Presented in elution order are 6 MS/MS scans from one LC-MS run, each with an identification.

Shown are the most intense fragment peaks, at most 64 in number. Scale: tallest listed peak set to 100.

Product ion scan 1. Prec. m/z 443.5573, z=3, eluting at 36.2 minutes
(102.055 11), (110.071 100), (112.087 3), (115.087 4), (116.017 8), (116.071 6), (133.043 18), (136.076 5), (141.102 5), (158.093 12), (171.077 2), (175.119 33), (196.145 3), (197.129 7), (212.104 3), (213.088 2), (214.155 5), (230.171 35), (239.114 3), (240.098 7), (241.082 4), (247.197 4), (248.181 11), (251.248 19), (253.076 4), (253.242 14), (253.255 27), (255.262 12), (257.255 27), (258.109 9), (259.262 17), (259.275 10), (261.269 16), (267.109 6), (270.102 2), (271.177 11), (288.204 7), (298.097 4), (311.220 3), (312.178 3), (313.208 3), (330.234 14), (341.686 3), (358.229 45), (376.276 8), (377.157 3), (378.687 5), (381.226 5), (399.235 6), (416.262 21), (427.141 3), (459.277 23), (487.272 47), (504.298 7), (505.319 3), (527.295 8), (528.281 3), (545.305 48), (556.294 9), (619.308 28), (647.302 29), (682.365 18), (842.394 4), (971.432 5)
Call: [TMT6plex]-QEC[Carbamidomethyl]HEQIR
Confidence: 0.99
Explained peaks:
(102.055 11) Imm-E, (110.071 100) Imm-H, (112.087 3) Imm-R-NH3, (115.087 4) ?, (116.017 8) ?, (116.071 6) ?, (133.043 18) Imm-C(cam), (136.076 5) ?, (141.102 5) ?, (158.093 12) y1-NH3, (171.077 2) ?, (175.119 33) y1, (196.145 3) ?, (197.129 7) ?, (212.104 3) ?, (213.088 2) ?, (214.155 5) ?, (230.171 35) tag ion, (239.114 3) int. HE-CO, (240.098 7) int. EQ-H2O, (241.082 4) ?, (247.197 4) ?, (248.181 11) ?, (251.248 19) ?, (253.076 4) ?, (253.242 14) ?, (253.255 27) ?, (255.262 12) ?, (257.255 27) ?, (258.109 9) int. EQ, (259.262 17) ?, (259.275 10) ?, (261.269 16) ?, (267.109 6) int. HE, (270.102 2) int. C[Carbamidomethyl]H-CO, (271.177 11) y2-NH3, (288.204 7) y2, (298.097 4) int. C[Carbamidomethyl]H, (311.220 3) ?, (312.178 3) ?, (313.208 3) ?, (330.234 14) a1, (341.686 3) y5²⁺, (358.229 45) b1, (376.276 8) ?, (377.157 3) ?, (378.687 5) ?, (381.226 5) ?, (399.235 6) y3-NH3, (416.262 21) y3, (427.141 3) int. EC[Carbamidomethyl]H, (459.277 23) a2, (487.272 47) b2, (504.298 7) ?, (505.319 3) ?, (527.295 8) y4-H2O, (528.281 3) y4-NH3, (545.305 48) y4, (556.294 9) ?, (619.308 28) a3, (647.302 29) b3, (682.365 18) y5, (842.394 4) y6, (971.432 5) y7

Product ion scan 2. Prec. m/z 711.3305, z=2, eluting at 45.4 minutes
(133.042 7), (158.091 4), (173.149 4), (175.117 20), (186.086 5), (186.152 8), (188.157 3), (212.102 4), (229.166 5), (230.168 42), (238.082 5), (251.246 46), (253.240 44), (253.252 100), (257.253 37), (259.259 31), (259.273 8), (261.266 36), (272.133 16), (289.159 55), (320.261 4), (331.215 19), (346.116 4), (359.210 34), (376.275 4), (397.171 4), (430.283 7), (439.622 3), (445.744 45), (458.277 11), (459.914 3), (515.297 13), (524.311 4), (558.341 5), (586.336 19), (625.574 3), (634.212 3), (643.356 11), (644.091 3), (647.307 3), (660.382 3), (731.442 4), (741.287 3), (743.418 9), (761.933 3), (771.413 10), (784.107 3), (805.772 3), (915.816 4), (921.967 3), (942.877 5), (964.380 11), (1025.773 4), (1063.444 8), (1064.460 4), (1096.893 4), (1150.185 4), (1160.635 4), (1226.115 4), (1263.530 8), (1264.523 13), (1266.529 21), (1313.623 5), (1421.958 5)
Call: [TMT6plex]-EVGAGQC[Carbamidomethyl]SDNR
Confidence: 0.99
Explained peaks:
(133.042 7) Imm-C(cam), (158.091 4) y1-NH3, (173.149 4) ?, (175.117 20) y1, (186.086 5) int. GAG, (186.152 8) ?, (188.157 3) ?, (212.102 4) ?, (229.166 5) ?, (230.168 42) tag ion, (238.082 5) ?, (251.246 46) ?, (253.240 44) ?, (253.252 100) ?, (257.253 37) ?, (259.259 31) ?, (259.273 8) ?, (261.266 36) ?, (272.133 16) y2-NH3, (289.159 55) y2, (320.261 4) ?, (331.215 19) a1, (346.116 4) int. GQC[Carbamidomethyl], (359.210 34) b1, (376.275 4) ?, (397.171 4) ?, (430.283 7) a2, (439.622 3) ?, (445.744 45) ?, (458.277 11) b2, (459.914 3) ?, (515.297 13) b3, (524.311 4) ?, (558.341 5) a4, (586.336 19) b4, (625.574 3) ?, (634.212 3) ?, (643.356 11) b5, (644.091 3) ?, (647.307 3) ?, (660.382 3) ?, (731.442 4) ?, (741.287 3) ?, (743.418 9) a6, (761.933 3) ?, (771.413 10) b6, (784.107 3) ?, (805.772 3) ?, (915.816 4) ?, (921.967 3) ?, (942.877 5) ?, (964.380 11) y9, (1025.773 4) ?, (1063.444 8) y10, (1064.460 4) ?, (1096.893 4) ?, (1150.185 4) ?, (1160.635 4) ?, (1226.115 4) ?, (1263.530 8) ?, (1264.523 13) ?, (1266.529 21) ?, (1313.623 5) ?, (1421.958 5) ?

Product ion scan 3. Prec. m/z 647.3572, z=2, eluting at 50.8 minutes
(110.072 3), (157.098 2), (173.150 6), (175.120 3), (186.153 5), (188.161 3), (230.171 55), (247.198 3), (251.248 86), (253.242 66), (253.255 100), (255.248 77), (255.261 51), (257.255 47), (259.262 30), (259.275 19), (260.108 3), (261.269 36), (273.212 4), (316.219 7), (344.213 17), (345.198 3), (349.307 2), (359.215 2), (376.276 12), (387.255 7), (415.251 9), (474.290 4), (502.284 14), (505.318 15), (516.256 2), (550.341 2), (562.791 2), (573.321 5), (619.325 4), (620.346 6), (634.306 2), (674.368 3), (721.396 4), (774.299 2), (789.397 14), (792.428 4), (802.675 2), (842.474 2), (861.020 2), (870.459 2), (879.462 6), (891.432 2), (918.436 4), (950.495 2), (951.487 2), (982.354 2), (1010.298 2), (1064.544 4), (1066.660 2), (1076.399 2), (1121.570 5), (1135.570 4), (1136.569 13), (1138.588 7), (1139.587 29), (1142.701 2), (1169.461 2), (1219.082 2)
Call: [TMT6plex]-NASATDEK[TMT6plex]
Confidence: 0.99
Explained peaks:
(110.072 3) ?, (157.098 2) ?, (173.150 6) ?, (175.120 3) ?, (186.153 5) ?, (188.161 3) ?, (230.171 55) tag ion, (247.198 3) ?, (251.248 86) ?, (253.242 66) ?, (253.255 100) ?, (255.248 77) ?, (255.261 51) ?, (257.255 47) ?, (259.262 30) ?, (259.275 19) ?, (260.108 3) ?, (261.269 36) ?, (273.212 4) ?, (316.219 7) a1, (344.213 17) b1, (345.198 3) ?, (349.307 2) ?, (359.215 2) ?, (376.276 12) y1, (387.255 7) a2, (415.251 9) b2, (474.290 4) a3, (502.284 14) b3, (505.318 15) y2, (516.256 2) ?, (550.341 2) ?, (562.791 2) ?, (573.321 5) b4, (619.325 4) ?, (620.346 6) y3, (634.306 2) ?, (674.368 3) b5, (721.396 4) y4, (774.299 2) ?, (789.397 14) b6, (792.428 4) y5, (802.675 2) ?, (842.474 2) ?, (861.020 2) ?, (870.459 2) ?, (879.462 6) y6, (891.432 2) ?, (918.436 4) b7, (950.495 2) y7, (951.487 2) ?, (982.354 2) ?, (1010.298 2) ?, (1064.544 4) ?, (1066.660 2) ?, (1076.399 2) ?, (1121.570 5) ?, (1135.570 4) ?, (1136.569 13) ?, (1138.588 7) ?, (1139.587 29) ?, (1142.701 2) ?, (1169.461 2) ?, (1219.082 2) ?

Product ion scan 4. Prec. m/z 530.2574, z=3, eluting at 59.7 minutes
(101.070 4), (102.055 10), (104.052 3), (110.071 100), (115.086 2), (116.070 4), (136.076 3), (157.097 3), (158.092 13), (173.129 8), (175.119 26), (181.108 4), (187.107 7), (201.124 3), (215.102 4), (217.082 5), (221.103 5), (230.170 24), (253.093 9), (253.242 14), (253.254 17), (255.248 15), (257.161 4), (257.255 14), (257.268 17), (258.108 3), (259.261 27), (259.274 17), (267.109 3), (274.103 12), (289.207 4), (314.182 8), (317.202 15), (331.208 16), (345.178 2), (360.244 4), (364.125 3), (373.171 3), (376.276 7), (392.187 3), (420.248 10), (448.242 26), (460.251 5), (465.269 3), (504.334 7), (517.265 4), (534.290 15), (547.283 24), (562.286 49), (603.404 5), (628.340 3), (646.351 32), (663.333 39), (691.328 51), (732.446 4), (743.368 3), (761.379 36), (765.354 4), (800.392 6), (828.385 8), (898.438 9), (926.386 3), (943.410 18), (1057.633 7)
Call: [TMT6plex]-SMNEHDVSEGVR
Confidence: 0.99
Explained peaks:
(101.070 4) ?, (102.055 10) Imm-E, (104.052 3) Imm-M, (110.071 100) Imm-H, (115.086 2) ?, (116.070 4) ?, (136.076 3) ?, (157.097 3) int. GV, (158.092 13) y1-NH3, (173.129 8) ?, (175.119 26) y1, (181.108 4) ?, (187.107 7) int. VS, (201.124 3) ?, (215.102 4) int. DV, (217.082 5) int. SE, (221.103 5) ?, (230.170 24) tag ion, (253.093 9) int. HD, (253.242 14) ?, (253.254 17) ?, (255.248 15) ?, (257.161 4) y2-NH3, (257.255 14) ?, (257.268 17) ?, (258.108 3) ?, (259.261 27) ?, (259.274 17) ?, (267.109 3) int. EH, (274.103 12) int. SEG, (289.207 4) a1, (314.182 8) y3-NH3, (317.202 15) b1, (331.208 16) y3, (345.178 2) ?, (360.244 4) ?, (364.125 3) ?, (373.171 3) int. VSEG, (376.276 7) ?, (392.187 3) ?, (420.248 10) a2, (448.242 26) b2, (460.251 5) y4, (465.269 3) ?, (504.334 7) ?, (517.265 4) ?, (534.290 15) a3, (547.283 24) y5, (562.286 49) b3, (603.404 5) ?, (628.340 3) y6-H2O, (646.351 32) y6, (663.333 39) a4, (691.328 51) b4, (732.446 4) ?, (743.368 3) y7-H2O, (761.379 36) y7, (765.354 4) ?, (800.392 6) a5, (828.385 8) b5, (898.438 9) y8, (926.386 3) b6-NH3, (943.410 18) b6, (1057.633 7) ?

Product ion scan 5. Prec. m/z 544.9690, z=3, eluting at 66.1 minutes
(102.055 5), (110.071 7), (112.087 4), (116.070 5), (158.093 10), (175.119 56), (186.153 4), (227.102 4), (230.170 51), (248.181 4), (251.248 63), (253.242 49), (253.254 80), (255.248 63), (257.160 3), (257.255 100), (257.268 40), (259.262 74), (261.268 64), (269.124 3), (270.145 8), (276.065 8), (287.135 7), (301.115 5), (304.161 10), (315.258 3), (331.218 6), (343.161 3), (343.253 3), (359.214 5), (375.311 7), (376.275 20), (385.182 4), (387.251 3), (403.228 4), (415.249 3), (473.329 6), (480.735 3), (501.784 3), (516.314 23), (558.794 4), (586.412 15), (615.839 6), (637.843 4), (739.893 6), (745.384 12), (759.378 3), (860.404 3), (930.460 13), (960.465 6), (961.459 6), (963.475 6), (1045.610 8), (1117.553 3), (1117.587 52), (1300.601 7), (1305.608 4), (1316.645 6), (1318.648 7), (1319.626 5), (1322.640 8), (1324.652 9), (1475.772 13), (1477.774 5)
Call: [TMT6plex]-EGK[TMT6plex]DNDLVER
Confidence: 0.99
Explained peaks:
(102.055 5) Imm-E, (110.071 7) ?, (112.087 4) Imm-R-NH3, (116.070 5) ?, (158.093 10) y1-NH3, (175.119 56) y1, (186.153 4) ?, (227.102 4) ?, (230.170 51) tag ion, (248.181 4) ?, (251.248 63) ?, (253.242 49) ?, (253.254 80) ?, (255.248 63) ?, (257.160 3) ?, (257.255 100) ?, (257.268 40) ?, (259.262 74) ?, (261.268 64) ?, (269.124 3) ?, (270.145 8) ?, (276.065 8) ?, (287.135 7) y2-NH3, (301.115 5) ?, (304.161 10) y2, (315.258 3) ?, (331.218 6) a1, (343.161 3) ?, (343.253 3) ?, (359.214 5) b1, (375.311 7) ?, (376.275 20) ?, (385.182 4) ?, (387.251 3) b3²⁺, (403.228 4) y3, (415.249 3) ?, (473.329 6) ?, (480.735 3) ?, (501.784 3) b5²⁺, (516.314 23) y4, (558.794 4) ?, (586.412 15) ?, (615.839 6) b7²⁺, (637.843 4) y9²⁺, (739.893 6) ?, (745.384 12) y6, (759.378 3) ?, (860.404 3) y7, (930.460 13) ?, (960.465 6) ?, (961.459 6) ?, (963.475 6) ?, (1045.610 8) ?, (1117.553 3) ?, (1117.587 52) b6, (1300.601 7) ?, (1305.608 4) ?, (1316.645 6) ?, (1318.648 7) ?, (1319.626 5) ?, (1322.640 8) ?, (1324.652 9) ?, (1475.772 13) ?, (1477.774 5) ?

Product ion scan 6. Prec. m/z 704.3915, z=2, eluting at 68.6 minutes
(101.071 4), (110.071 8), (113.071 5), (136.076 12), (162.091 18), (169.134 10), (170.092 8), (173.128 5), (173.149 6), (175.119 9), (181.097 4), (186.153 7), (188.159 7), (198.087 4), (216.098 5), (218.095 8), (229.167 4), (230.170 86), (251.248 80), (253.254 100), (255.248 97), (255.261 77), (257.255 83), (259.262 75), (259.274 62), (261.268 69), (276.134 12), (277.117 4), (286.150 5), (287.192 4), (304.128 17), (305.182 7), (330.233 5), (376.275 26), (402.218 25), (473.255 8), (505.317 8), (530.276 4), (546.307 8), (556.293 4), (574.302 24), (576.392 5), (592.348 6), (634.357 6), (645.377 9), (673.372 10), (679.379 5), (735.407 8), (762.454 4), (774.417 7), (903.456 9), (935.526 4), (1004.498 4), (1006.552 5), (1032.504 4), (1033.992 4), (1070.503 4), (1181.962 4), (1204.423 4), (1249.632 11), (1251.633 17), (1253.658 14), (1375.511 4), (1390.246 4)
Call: [TMT6plex]-GDATVTEEK[TMT6plex]
Confidence: 0.90
Explained peaks:
(101.071 4) ?, (110.071 8) ?, (113.071 5) ?, (136.076 12) ?, (162.091 18) ?, (169.134 10) ?, (170.092 8) ?, (173.128 5) ?, (173.149 6) ?, (175.119 9) ?, (181.097 4) ?, (186.153 7) ?, (188.159 7) ?, (198.087 4) ?, (216.098 5) ?, (218.095 8) ?, (229.167 4) ?, (230.170 86) tag ion, (251.248 80) ?, (253.254 100) ?, (255.248 97) ?, (255.261 77) ?, (257.255 83) ?, (259.262 75) ?, (259.274 62) ?, (261.268 69) ?, (276.134 12) ?, (277.117 4) ?, (286.150 5) ?, (287.192 4) b1, (304.128 17) ?, (305.182 7) ?, (330.233 5) ?, (376.275 26) y1, (402.218 25) b2, (473.255 8) b3, (505.317 8) y2, (530.276 4) ?, (546.307 8) a4, (556.293 4) b4-H2O, (574.302 24) b4, (576.392 5) ?, (592.348 6) ?, (634.357 6) y3, (645.377 9) a5, (673.372 10) b5, (679.379 5) ?, (735.407 8) y4, (762.454 4) ?, (774.417 7) b6, (903.456 9) b7, (935.526 4) y6, (1004.498 4) ?, (1006.552 5) y7, (1032.504 4) b8, (1033.992 4) ?, (1070.503 4) ?, (1181.962 4) ?, (1204.423 4) ?, (1249.632 11) ?, (1251.633 17) ?, (1253.658 14) ?, (1375.511 4) ?, (1390.246 4) ?

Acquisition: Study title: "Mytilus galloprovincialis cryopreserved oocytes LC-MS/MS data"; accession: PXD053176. Organism(s): Mytilus galloprovincialis. The sample: material: oocytes; multiplexed conditions: seawater control, DMSO 1.5 M, ethylene glycol 1.5 M, each cryoprotectant with flash freezing or monitored slow freezing; fraction: 1. The enzyme used for digestion was trypsin. Measurements were performed with LTQ Orbitrap Elite as the instrument.